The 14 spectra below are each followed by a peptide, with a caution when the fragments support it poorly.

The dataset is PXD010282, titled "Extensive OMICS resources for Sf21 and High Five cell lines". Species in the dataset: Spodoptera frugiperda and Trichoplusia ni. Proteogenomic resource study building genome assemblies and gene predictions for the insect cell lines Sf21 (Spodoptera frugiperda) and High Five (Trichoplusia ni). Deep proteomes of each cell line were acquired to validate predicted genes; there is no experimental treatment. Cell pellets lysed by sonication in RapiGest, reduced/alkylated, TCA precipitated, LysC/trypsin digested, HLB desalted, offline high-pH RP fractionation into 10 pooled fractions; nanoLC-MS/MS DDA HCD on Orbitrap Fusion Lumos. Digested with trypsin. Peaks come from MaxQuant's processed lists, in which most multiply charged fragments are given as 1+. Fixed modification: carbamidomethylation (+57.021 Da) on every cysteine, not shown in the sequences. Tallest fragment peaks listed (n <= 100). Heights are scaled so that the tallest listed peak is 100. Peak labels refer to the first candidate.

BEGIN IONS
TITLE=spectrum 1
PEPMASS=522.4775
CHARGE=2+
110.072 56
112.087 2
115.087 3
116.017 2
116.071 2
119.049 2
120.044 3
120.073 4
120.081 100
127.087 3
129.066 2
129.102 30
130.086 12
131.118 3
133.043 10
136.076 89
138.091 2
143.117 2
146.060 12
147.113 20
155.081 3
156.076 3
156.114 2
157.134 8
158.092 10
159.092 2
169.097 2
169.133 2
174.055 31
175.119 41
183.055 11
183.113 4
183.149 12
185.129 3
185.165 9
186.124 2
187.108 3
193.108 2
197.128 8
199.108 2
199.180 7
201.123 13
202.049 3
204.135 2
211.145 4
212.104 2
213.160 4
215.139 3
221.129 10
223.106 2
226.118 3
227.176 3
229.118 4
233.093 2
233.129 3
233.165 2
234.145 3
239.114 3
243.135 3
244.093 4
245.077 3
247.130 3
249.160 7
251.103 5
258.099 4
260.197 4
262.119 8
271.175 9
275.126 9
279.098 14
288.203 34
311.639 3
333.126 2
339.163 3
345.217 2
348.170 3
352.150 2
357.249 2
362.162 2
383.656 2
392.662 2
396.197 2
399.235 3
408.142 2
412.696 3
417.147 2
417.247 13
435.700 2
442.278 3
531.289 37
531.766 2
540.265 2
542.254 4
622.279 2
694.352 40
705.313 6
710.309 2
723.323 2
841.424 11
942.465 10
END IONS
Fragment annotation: nothing assigned
Rank 1: none found

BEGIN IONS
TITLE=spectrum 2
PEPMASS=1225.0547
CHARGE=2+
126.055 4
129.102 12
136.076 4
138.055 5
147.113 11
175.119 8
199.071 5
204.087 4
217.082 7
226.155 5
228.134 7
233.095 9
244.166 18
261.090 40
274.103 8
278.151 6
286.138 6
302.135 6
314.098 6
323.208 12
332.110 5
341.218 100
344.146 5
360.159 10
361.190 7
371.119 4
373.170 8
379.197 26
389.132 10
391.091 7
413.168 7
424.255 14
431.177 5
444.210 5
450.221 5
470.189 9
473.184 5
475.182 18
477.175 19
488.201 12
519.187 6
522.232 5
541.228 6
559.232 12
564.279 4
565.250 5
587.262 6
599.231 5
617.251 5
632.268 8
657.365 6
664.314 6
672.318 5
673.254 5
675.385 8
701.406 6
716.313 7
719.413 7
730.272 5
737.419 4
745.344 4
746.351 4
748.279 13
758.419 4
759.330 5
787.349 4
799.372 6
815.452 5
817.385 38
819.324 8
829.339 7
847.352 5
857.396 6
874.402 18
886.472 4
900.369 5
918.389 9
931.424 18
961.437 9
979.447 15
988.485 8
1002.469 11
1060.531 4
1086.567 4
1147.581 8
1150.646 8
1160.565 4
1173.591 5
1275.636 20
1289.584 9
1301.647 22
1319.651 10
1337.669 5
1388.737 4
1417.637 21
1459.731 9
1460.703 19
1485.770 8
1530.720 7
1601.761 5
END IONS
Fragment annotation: nothing assigned
Rank 1: unknown

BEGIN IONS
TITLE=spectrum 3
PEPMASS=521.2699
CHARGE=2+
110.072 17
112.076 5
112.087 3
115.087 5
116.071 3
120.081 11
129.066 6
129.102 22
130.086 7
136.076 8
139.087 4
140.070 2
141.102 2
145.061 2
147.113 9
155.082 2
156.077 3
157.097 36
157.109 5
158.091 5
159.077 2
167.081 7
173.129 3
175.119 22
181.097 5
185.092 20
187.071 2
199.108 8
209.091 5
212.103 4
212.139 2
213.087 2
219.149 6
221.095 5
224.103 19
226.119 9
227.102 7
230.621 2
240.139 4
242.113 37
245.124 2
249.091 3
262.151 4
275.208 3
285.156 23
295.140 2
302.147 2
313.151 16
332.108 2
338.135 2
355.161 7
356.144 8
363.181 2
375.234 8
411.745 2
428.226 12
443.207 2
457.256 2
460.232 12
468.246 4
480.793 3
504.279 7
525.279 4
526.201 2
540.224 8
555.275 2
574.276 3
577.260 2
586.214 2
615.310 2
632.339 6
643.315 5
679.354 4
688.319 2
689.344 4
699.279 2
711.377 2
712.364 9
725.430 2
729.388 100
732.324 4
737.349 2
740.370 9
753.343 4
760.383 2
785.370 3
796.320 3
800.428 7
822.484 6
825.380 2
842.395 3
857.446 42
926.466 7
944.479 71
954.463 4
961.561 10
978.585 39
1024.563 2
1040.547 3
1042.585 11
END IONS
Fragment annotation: 175.119 = y1, 262.151 = y2, 375.234 = y3, 504.279 = y4, 632.339 = y5, 729.388 = y6, 800.428 = y7, 857.446 = y8, 944.479 = y9, 185.092 = b2, 242.113 = b3, 313.151 = b4, 157.109 = y1-H2O, 158.091 = y1-NH3, 245.124 = y2-NH3, 615.310 = y5-NH3, 711.377 = y6-H2O, 712.364 = y6-NH3, 926.466 = y9-H2O, 167.081 = b2-H2O, 224.103 = b3-H2O, 295.140 = b4-H2O, 157.097 = a2, 285.156 = a4, 129.066 = internal GA, 145.061 = internal SG, 226.119 = internal PQ, 355.161 = internal PQE, 468.246 = internal PQEL, 555.275 = internal PQELS, 112.087 = immonium R-NH3
Rank 1: PSGAPQELSR [90%]
Modifications: none
Bonds covered: 9 of 9

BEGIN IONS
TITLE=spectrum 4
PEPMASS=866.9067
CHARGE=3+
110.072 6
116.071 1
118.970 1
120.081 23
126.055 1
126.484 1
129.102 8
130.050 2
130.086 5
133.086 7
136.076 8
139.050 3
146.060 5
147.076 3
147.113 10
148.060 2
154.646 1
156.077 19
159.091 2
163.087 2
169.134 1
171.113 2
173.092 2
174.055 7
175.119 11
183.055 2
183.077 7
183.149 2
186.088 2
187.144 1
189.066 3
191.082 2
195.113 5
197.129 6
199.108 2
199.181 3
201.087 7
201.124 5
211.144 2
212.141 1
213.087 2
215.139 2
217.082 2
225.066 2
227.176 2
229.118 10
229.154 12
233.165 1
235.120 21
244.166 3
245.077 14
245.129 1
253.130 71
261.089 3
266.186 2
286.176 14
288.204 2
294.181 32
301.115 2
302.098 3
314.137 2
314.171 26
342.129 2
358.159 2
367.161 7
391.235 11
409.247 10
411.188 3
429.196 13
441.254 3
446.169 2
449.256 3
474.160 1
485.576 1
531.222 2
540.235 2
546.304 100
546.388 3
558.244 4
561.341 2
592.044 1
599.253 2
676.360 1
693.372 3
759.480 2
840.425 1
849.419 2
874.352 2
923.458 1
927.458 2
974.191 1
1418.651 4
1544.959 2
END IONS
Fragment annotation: nothing assigned
Rank 1: no reliable match

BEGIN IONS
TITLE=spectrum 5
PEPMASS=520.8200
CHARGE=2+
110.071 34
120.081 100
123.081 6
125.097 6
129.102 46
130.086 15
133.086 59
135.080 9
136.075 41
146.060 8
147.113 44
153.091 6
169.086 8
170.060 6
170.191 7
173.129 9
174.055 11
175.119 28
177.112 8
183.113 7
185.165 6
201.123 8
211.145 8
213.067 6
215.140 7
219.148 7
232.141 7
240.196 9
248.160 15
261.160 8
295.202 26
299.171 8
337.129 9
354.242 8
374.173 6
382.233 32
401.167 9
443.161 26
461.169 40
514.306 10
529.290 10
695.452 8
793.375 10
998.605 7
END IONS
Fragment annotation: nothing assigned
Rank 1: unknown

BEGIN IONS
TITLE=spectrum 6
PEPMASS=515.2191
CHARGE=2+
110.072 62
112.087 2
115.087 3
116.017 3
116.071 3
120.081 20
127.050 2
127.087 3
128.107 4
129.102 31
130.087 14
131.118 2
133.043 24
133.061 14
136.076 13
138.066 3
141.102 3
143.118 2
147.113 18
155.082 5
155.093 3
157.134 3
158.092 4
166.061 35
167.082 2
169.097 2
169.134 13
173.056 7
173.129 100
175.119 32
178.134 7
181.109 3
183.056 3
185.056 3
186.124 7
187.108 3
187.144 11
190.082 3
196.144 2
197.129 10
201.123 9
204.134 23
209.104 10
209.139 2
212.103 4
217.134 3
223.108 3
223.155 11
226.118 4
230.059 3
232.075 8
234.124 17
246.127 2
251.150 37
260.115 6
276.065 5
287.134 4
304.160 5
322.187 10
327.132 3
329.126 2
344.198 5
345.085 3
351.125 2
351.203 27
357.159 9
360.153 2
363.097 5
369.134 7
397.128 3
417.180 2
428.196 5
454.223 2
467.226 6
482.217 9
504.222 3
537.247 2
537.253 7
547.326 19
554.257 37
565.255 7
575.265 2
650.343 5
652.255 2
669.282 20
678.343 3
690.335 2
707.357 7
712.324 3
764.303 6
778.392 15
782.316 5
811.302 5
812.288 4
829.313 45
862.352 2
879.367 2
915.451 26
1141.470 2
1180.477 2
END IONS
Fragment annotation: 175.119 = y1, 304.160 = y2, 467.226 = y3, 554.257 = y4, 669.282 = y5, 829.313 = y6, 201.123 = b2, 158.092 = y1-NH3, 287.134 = y2-NH3, 652.255 = y5-NH3, 811.302 = y6-H2O, 812.288 = y6-NH3, 173.129 = a2, 345.085 = internal CDS-H2O, 363.097 = internal CDS, 112.087 = immonium R-NH3, 133.043 = immonium C(cam), 136.076 = immonium Y
Rank 1: SLCDSYER [98%]
Modifications: only the fixed ones
Bonds covered: 6 of 7
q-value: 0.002

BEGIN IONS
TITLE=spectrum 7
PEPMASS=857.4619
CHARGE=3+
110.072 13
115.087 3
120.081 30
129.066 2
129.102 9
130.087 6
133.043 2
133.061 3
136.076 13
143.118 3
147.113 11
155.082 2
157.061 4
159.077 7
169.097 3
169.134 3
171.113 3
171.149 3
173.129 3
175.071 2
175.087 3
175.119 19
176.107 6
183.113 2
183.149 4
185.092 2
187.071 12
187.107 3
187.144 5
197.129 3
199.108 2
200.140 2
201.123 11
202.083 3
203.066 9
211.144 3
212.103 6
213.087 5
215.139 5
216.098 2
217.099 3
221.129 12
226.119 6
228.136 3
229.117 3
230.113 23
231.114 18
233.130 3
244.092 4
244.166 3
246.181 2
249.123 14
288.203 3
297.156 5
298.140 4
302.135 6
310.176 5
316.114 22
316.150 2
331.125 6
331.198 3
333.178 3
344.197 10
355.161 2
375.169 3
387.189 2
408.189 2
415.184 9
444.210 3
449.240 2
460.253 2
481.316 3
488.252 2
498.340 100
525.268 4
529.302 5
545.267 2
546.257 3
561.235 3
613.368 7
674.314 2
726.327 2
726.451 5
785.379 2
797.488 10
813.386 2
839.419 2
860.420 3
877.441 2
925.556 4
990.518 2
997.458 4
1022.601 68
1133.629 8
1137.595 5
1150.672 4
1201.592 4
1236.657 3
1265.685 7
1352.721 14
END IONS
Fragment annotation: nothing assigned
Rank 1: no reliable match

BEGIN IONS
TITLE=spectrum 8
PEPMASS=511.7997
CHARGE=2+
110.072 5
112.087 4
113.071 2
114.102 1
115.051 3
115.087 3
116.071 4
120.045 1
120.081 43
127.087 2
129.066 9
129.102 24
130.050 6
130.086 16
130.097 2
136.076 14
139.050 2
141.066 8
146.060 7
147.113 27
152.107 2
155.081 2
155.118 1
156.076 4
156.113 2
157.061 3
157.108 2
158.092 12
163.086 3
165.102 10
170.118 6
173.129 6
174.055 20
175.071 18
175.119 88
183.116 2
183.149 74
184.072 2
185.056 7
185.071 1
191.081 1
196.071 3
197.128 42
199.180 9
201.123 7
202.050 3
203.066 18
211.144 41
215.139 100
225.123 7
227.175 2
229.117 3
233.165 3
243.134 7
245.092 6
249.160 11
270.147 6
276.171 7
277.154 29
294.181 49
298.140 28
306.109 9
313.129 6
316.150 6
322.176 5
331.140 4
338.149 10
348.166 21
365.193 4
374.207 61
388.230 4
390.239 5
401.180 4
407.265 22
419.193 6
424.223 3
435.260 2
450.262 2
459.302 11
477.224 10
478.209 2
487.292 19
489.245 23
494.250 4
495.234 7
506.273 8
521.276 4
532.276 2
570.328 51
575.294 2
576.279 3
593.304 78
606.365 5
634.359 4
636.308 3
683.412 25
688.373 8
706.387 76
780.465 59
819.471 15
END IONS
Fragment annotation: 147.113 = y1, 294.181 = y2, 407.265 = y3, 570.328 = y4, 683.412 = y5, 780.465 = y6, 243.134 = b2, 129.102 = y1-H2O, 130.086 = y1-NH3, 276.171 = y2-H2O, 277.154 = y2-NH3, 390.239 = y3-NH3, 225.123 = b2-H2O, 322.176 = b3-H2O, 435.260 = b4-H2O, 215.139 = a2, 374.207 = internal PIY, 424.223 = internal YLF, 487.292 = internal LPIY, 634.359 = internal PIYLF, 120.081 = immonium F, 136.076 = immonium Y
Rank 1: ELPIYLFK [98%]
Modifications: none
Bonds covered: 6 of 7
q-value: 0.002

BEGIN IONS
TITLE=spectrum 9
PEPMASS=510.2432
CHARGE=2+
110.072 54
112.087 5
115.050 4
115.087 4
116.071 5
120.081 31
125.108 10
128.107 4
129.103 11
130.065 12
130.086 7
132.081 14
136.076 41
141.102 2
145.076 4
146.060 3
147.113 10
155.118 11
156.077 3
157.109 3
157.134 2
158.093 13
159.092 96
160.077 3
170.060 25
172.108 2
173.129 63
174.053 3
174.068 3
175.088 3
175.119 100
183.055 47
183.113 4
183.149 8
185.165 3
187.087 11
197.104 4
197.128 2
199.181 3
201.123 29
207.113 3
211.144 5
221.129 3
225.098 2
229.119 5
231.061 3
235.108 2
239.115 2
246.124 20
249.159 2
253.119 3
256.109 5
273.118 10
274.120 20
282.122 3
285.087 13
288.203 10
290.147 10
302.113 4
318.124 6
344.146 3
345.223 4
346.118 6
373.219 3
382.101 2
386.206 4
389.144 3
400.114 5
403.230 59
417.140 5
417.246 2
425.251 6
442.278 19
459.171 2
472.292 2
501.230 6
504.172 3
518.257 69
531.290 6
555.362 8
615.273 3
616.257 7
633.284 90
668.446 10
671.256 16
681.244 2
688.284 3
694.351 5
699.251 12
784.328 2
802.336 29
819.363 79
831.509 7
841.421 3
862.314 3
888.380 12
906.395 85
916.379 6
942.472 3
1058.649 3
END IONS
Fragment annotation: 175.119 = y1, 290.147 = y2, 403.230 = y3, 518.257 = y4, 633.284 = y5, 819.363 = y6, 906.395 = y7, 201.123 = b2, 157.109 = y1-H2O, 158.093 = y1-NH3, 273.118 = y2-NH3, 386.206 = y3-NH3, 615.273 = y5-H2O, 616.257 = y5-NH3, 802.336 = y6-NH3, 888.380 = y7-H2O, 183.113 = b2-H2O, 173.129 = a2, 229.119 = internal DL, 231.061 = internal DD, 246.124 = internal SW-CO, 256.109 = internal SW-H2O, 274.120 = internal SW, 302.113 = internal WD, 344.146 = internal DDL, 389.144 = internal SWD, 417.140 = internal WDD, 459.171 = internal DDLD, 504.172 = internal SWDD, 112.087 = immonium R-NH3, 159.092 = immonium W
Rank 1: LSWDDLDR [98%]
Modifications: none
Bonds covered: 7 of 7
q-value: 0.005

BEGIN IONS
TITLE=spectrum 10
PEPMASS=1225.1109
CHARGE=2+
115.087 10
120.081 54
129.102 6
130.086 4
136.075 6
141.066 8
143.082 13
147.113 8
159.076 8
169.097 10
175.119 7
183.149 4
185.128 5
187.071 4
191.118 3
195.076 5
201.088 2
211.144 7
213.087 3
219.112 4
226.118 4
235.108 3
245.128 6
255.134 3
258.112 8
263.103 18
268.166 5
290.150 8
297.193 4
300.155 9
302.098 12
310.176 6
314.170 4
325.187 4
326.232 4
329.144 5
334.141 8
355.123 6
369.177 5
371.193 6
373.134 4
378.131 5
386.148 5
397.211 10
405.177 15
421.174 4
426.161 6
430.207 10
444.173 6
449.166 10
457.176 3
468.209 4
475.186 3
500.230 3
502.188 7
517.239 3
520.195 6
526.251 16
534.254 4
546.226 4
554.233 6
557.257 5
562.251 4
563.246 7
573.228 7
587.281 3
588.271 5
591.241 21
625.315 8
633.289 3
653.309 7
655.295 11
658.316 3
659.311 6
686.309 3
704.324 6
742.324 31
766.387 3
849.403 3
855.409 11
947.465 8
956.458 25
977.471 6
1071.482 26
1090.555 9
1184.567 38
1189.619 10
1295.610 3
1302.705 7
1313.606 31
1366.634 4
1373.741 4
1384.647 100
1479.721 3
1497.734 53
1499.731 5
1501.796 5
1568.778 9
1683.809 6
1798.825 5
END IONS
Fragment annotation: nothing assigned
Rank 1: none found

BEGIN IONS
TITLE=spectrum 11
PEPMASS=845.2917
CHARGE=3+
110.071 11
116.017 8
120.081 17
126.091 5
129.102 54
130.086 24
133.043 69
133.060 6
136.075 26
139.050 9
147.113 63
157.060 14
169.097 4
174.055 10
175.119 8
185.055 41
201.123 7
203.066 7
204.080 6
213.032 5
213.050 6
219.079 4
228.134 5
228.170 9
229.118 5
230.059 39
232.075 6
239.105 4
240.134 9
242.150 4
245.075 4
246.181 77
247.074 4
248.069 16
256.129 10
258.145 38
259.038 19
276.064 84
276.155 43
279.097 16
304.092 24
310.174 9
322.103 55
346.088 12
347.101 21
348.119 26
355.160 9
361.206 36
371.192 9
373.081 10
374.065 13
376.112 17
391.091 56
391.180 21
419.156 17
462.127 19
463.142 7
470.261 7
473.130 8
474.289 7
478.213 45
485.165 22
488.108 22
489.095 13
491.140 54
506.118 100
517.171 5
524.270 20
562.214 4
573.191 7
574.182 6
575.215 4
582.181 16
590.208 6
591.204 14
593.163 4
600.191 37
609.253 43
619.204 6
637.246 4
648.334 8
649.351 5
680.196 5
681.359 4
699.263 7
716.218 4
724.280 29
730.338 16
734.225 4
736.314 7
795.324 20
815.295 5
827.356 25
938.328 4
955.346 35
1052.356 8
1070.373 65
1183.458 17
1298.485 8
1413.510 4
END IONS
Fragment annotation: nothing assigned
Rank 1: unknown

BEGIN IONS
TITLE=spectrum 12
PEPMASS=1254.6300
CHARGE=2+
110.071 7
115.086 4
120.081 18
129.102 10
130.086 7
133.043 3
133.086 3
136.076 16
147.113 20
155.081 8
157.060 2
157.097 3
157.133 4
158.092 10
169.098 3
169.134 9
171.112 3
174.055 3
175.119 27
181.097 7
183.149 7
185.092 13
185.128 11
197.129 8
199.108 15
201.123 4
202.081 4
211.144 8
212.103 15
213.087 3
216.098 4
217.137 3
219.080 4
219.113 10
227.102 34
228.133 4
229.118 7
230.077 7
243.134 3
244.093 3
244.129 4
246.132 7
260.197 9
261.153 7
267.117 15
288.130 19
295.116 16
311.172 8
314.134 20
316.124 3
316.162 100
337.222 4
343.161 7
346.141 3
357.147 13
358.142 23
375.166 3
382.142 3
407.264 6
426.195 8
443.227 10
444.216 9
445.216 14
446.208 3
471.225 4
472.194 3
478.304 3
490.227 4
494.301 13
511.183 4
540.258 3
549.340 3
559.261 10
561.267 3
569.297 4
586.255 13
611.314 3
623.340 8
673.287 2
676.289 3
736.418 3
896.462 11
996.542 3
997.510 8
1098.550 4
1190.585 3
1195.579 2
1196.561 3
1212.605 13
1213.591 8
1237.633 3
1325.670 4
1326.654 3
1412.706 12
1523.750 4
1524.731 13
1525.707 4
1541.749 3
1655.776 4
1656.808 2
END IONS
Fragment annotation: nothing assigned
Rank 1: unassigned

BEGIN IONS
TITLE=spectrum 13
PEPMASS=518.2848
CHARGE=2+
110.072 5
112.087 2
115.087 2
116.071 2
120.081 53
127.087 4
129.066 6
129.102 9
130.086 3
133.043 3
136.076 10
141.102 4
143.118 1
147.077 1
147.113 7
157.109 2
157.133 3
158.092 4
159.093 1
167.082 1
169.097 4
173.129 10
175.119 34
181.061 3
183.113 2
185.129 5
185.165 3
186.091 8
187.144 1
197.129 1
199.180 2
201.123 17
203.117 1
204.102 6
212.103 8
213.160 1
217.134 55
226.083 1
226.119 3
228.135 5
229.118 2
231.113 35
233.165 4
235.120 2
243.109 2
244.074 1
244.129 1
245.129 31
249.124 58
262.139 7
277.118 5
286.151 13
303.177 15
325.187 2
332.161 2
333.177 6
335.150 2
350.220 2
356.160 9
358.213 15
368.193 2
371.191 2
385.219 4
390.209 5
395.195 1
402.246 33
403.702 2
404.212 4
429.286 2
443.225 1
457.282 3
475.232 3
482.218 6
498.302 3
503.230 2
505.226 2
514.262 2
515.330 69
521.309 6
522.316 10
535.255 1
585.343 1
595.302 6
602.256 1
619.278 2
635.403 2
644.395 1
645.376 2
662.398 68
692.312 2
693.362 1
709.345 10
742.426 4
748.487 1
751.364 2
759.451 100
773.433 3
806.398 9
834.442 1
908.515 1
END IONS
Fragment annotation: 175.119 = y1, 303.177 = y2, 402.246 = y3, 515.330 = y4, 662.398 = y5, 759.451 = y6, 277.118 = b2, 157.109 = y1-H2O, 158.092 = y1-NH3, 286.151 = y2-NH3, 385.219 = y3-NH3, 498.302 = y4-NH3, 645.376 = y5-NH3, 742.426 = y6-NH3, 356.160 = b3-H2O, 503.230 = b4-H2O, 249.124 = a2, 185.165 = internal LV-CO, 213.160 = internal LV, 217.134 = internal FP-CO, 228.135 = internal VQ, 245.129 = internal FP, 358.213 = internal PFL, 457.282 = internal PFLV, 585.343 = internal PFLVQ, 112.087 = immonium R-NH3, 120.081 = immonium F
Rank 1: EFPFLVQR [98%]
Modifications: none
Bonds covered: 6 of 7
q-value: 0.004

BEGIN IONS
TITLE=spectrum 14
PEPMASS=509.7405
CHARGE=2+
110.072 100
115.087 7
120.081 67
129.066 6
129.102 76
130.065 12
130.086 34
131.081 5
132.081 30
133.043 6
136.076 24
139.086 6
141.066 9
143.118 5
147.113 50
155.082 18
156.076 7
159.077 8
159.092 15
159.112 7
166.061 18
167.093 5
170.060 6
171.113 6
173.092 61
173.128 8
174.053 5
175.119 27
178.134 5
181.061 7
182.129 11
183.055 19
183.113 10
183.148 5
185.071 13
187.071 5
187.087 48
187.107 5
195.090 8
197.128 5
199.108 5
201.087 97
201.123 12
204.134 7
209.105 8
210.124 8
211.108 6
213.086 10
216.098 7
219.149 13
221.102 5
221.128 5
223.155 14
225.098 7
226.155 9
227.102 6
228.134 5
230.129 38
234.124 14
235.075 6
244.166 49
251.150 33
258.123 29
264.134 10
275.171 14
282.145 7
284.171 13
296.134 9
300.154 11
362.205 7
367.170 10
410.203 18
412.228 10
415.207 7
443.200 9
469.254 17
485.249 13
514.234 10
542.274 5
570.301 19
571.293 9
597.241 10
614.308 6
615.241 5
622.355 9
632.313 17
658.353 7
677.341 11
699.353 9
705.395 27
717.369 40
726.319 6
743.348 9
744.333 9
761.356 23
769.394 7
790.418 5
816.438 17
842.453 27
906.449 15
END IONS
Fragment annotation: nothing assigned
Rank 1: no peptide assigned